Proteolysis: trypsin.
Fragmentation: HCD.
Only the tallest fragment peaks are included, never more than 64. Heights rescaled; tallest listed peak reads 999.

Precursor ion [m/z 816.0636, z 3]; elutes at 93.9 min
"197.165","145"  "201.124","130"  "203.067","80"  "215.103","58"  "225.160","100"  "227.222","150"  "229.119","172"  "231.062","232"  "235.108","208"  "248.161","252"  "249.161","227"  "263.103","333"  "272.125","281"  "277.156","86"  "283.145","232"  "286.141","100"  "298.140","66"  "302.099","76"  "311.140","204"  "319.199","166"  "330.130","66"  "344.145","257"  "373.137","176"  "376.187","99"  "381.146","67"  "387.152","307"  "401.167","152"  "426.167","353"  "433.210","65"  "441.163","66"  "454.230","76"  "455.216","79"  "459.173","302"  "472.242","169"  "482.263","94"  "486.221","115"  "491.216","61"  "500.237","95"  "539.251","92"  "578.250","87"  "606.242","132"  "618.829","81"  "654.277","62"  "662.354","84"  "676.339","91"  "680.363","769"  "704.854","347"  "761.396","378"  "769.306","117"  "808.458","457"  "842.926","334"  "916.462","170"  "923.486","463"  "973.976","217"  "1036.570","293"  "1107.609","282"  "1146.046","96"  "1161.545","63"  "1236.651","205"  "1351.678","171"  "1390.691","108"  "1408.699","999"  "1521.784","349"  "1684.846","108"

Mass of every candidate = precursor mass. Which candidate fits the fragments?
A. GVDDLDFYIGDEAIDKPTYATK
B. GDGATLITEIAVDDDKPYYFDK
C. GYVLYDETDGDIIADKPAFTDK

Select A (GVDDLDFYIGDEAIDKPTYATK).

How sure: secure
Fragment assignments:
| m/z | ion |
|---|---|
| 1408.699 | y13+ |
| 680.363 | y6+ |
| 923.486 | y8+ |
| 808.458 | y7+ |
| 761.396 | y14++ |
| 426.167 | internal DFY |
| 1521.784 | y14+ |
| 704.854 | y13++ |
| 842.926 | y15++ |
| 263.103 | internal DF |
| 387.152 | b4+ |
| 459.173 | internal DDLD |
| 1036.570 | y9+ |
| 1107.609 | y10+ |
| 272.125 | b3+ |
| 344.145 | internal DDL |
| 248.161 | y2+ |
| 283.145 | internal FY-CO |
| 231.062 | internal DD |
| 249.161 | internal YI-CO |
| 973.976 | y17++ |
| 235.108 | internal YA |
| 1236.651 | y11+ |
| 311.140 | internal FY |
| 373.137 | internal GDEA |
| 229.119 | internal DL |
| 1351.678 | y12+ |
| 916.462 | y16++ |
| 472.242 | a5+ |
| 319.199 | y3+ |
| 201.124 | internal DL-CO |
| 1390.691 | y13-H2O+ |
| 1684.846 | y15+ |
| 286.141 | internal IGD |
| 376.187 | internal LDF |
| 500.237 | b5+ |
| 482.263 | y4+ |
| 539.251 | internal LDFY |
| 676.339 | y12++ |
| 277.156 | internal YI |
| 662.354 | y6-H2O+ |
| 618.829 | y11++ |
| 203.067 | internal DD-CO |
| 302.099 | internal GDE |
| 330.130 | internal VDD |
| 433.210 | internal PTYA |
| 491.216 | internal DLDF |
| 215.103 | internal VD |